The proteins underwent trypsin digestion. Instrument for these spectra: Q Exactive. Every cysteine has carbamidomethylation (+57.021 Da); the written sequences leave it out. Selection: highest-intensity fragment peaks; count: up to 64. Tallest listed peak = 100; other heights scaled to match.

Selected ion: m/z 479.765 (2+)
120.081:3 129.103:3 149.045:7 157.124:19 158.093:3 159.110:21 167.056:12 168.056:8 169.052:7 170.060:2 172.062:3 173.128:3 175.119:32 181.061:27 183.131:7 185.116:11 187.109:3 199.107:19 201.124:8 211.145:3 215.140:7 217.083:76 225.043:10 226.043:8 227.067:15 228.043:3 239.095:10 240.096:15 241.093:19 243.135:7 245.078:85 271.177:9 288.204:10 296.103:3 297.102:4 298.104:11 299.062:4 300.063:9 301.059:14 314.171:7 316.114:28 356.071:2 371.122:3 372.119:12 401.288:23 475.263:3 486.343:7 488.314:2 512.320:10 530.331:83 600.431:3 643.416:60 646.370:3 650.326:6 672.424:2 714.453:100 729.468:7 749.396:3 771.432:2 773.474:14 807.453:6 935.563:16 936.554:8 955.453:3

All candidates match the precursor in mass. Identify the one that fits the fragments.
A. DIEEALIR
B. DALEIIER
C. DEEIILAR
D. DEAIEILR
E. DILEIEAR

D, DEAIEILR.

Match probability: 0.99
Peak annotations: 158.093 -> y1-17, 175.119 -> y1, 215.140 -> internal-IE-28, 217.083 -> a2, 227.067 -> b2-18, 243.135 -> internal-IE, 245.078 -> b2, 271.177 -> y2-17, 288.204 -> y2, 298.104 -> b3-18, 314.171 -> internal-EAI, 316.114 -> b3, 401.288 -> y3, 512.320 -> y4-18, 530.331 -> y4, 643.416 -> y5, 714.453 -> y6